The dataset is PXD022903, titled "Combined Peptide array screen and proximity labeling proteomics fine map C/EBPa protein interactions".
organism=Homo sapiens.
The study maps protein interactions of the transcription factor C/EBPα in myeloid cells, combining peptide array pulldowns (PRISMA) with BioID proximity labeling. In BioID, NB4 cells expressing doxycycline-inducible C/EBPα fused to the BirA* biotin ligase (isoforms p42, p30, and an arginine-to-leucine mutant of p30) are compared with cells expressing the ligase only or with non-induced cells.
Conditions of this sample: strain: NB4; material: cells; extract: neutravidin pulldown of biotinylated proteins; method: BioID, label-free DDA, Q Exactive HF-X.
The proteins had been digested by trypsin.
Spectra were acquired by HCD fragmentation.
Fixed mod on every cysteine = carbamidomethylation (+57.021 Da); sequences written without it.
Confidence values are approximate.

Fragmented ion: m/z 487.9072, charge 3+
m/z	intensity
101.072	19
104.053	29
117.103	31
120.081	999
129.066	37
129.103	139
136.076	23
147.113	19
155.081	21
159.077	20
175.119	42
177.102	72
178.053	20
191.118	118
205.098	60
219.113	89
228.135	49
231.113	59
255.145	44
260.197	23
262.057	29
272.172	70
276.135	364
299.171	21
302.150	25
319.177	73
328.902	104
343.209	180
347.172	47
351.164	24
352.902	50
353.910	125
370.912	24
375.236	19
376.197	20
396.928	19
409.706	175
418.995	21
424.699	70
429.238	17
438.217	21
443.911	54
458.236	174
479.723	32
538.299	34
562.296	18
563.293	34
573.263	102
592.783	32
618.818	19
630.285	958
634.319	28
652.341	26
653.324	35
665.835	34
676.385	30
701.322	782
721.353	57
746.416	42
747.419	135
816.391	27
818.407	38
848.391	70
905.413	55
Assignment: MKEEKYDYISR (prob. 0.90)
PTMs: none
Error: +1.9 ppm
Bond coverage: 6 of 10
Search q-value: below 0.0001
Measured neutral mass: 1460.700 Da
Stretches of unproven order: K2-K5, I9-S10
Fragment ions:
ion	m/z
y(1)	175.12
y(3)	375.24
y(4)	538.30
y(5)	653.32
y(6)	816.39
y(10)++	665.84
y(9)-H2O++	592.78
immonium M	104.05
immonium Y	136.08